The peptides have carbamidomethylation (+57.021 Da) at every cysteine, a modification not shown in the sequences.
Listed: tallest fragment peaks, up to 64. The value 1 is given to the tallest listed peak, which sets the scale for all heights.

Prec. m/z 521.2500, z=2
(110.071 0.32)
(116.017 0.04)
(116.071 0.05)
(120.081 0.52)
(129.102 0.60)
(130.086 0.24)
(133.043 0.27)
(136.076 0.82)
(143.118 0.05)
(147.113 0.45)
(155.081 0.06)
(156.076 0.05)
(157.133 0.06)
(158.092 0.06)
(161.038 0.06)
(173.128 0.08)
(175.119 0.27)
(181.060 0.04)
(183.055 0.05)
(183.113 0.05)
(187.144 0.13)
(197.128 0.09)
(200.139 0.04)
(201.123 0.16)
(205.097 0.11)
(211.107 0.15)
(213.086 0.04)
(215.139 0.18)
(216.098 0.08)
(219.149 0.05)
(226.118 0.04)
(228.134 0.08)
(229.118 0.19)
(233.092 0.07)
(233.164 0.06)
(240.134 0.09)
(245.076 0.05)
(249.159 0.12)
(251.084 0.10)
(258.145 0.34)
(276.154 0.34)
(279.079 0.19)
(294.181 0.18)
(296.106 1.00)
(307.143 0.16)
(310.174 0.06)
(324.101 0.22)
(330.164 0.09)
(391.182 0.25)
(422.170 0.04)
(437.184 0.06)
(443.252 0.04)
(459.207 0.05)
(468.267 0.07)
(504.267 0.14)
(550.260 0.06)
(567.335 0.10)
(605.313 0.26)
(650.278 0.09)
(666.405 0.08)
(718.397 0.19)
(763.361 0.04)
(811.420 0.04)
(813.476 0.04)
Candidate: CYITIDEK
Probability correct: 99%
Elemental formula: C45H72N10O16S
Theoretical neutral mass: 1040.4848 Da
Bond coverage: 6 of 7
From protein: Heparanase (LOC118262660, A0A2H1VBP0)
Organism: Spodoptera frugiperda
Measured neutral mass: 1040.485 Da
Residues whose order the peaks leave open: C1-Y2
Identified fragments: y1-H2O (129.10), y1-NH3 (130.09), a1 (133.04), Imm-Y (136.08), y1 (147.11), int. IT-CO (187.14), int. IT-H2O (197.13), int. ID-CO (201.12), int. IT (215.14), int. ID (229.12), int. DE (245.08), y2-H2O (258.15), y2 (276.15), a2 (296.11), b2 (324.10), int. TID (330.16), y3 (391.18), b3 (437.18), int. ITID (443.25), int. TIDE (459.21), y4 (504.27), y5 (605.31), y6 (718.40)

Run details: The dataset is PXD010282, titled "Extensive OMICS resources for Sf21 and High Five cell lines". Species listed for the study: Spodoptera frugiperda and Trichoplusia ni. Experimental condition: strain: Sf21; material: cells; extract: tryptic peptides, high pH reversed-phase prefractionated; method: MaxQuant Andromeda peak list, HCD FTMS. Protein digestion was performed with trypsin. Processing: isotope clusters collapsed and converted to charge 1; other peaks left as measured.